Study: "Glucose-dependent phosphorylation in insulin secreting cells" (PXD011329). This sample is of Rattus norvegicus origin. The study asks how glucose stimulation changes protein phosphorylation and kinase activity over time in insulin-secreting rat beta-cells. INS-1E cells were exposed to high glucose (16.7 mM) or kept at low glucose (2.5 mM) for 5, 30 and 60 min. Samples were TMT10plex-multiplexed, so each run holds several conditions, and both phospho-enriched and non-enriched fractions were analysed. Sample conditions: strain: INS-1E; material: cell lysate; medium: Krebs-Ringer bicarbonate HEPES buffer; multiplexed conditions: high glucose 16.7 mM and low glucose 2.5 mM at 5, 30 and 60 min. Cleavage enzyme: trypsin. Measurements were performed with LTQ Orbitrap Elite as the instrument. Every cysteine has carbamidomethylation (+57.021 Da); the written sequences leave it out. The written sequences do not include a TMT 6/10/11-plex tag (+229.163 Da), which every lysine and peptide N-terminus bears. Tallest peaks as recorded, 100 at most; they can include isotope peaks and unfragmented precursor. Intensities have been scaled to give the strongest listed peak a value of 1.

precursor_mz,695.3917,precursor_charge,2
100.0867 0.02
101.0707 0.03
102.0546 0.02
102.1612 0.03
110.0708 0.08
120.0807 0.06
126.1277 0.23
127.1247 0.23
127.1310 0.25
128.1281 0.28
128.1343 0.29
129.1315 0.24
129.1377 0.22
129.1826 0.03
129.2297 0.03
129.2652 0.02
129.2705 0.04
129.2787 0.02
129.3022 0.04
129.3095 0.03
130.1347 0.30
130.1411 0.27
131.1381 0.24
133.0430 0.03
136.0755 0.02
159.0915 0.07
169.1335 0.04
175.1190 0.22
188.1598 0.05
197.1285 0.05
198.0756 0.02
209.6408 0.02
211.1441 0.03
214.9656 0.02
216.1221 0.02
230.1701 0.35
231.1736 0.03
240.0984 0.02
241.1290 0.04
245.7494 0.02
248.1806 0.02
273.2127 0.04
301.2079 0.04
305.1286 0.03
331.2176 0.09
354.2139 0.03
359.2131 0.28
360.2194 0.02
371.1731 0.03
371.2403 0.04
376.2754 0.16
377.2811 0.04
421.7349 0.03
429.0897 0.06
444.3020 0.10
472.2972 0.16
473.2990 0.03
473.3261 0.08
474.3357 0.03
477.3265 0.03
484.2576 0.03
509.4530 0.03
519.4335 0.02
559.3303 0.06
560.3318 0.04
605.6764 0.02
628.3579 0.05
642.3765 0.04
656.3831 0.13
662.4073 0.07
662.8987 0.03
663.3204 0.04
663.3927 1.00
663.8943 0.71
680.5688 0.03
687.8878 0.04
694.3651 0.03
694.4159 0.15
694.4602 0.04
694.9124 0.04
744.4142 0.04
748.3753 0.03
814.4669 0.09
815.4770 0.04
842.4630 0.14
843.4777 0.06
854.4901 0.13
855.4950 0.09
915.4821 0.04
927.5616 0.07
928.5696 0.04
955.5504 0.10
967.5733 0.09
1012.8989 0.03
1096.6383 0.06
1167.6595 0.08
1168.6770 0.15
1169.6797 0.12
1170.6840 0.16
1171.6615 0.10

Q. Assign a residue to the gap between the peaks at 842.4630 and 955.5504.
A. The spacing comes out at 113.0874. That corresponds to leucine or isoleucine (L/I), residue mass 113.0841.

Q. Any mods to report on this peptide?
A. Affirmative: oxidation on M8.

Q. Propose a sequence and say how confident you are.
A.
* ELPSWILM(+15.99)R [0.99]

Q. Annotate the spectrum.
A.
mz,ion
102.0546,imm. E
126.1277,reporter
127.1247,reporter
127.1310,reporter
128.1281,reporter
128.1343,reporter
129.1315,reporter
129.1377,reporter
130.1347,reporter
130.1411,reporter
131.1381,reporter
159.0915,imm. W
175.1190,y_1
230.1701,whole tag
231.1736,whole tag isotope
305.1286,y_2-NH3
331.2176,a_1
359.2131,b_1
360.2194,b_1 isotope
371.1731,internal PSW
371.2403,y_3-CH4SO
444.3020,a_2
472.2972,b_2
473.2990,b_2 isotope
484.2576,internal LPSW
656.3831,b_4
663.3927,precursor-CH4SO++
663.8943,precursor-CH4SO++ isotope
814.4669,a_5
815.4770,a_5 isotope
842.4630,b_5
854.4901,y_7-CH4SO
855.4950,y_7-CH4SO isotope
955.5504,b_6
967.5733,y_8-CH4SO